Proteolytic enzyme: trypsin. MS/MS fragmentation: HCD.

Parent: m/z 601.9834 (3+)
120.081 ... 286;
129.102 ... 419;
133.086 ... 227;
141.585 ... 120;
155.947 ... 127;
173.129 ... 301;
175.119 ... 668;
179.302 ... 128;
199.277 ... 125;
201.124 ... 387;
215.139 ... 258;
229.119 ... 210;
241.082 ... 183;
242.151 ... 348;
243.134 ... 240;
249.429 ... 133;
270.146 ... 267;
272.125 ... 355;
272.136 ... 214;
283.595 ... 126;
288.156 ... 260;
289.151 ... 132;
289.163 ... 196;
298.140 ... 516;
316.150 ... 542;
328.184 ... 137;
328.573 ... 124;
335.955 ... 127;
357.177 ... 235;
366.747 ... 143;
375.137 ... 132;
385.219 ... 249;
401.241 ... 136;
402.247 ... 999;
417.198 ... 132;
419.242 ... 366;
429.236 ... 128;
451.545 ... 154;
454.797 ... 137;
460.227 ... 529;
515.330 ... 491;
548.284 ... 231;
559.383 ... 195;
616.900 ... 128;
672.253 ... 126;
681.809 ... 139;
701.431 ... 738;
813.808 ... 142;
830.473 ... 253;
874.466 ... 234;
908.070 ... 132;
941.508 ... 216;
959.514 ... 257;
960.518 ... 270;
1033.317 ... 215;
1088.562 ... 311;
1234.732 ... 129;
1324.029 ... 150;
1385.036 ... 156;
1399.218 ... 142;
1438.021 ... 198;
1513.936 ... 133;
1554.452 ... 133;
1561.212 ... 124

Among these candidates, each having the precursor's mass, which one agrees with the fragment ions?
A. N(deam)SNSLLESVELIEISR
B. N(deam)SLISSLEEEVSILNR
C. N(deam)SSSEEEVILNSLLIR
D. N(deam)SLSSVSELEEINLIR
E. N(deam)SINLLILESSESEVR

Answer: B
The counts of b and y ions that match are 1 for A, 10 for B, 1 for C, 3 for D and 2 for E.

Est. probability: 99%
Peak assignments:
m/z 175.119: y1
m/z 289.163: y2
m/z 402.247: y3
m/z 515.330: y4
m/z 701.431: y6
m/z 830.473: y7
m/z 959.514: y8
m/z 1088.562: y9
m/z 316.150: b3
m/z 429.236: b4
m/z 272.136: y2-NH3
m/z 385.219: y3-NH3
m/z 941.508: y8-H2O
m/z 298.140: b3-H2O
m/z 288.156: a3
m/z 401.241: a4
m/z 417.198: int SSLE
m/z 960.518: y8 isotope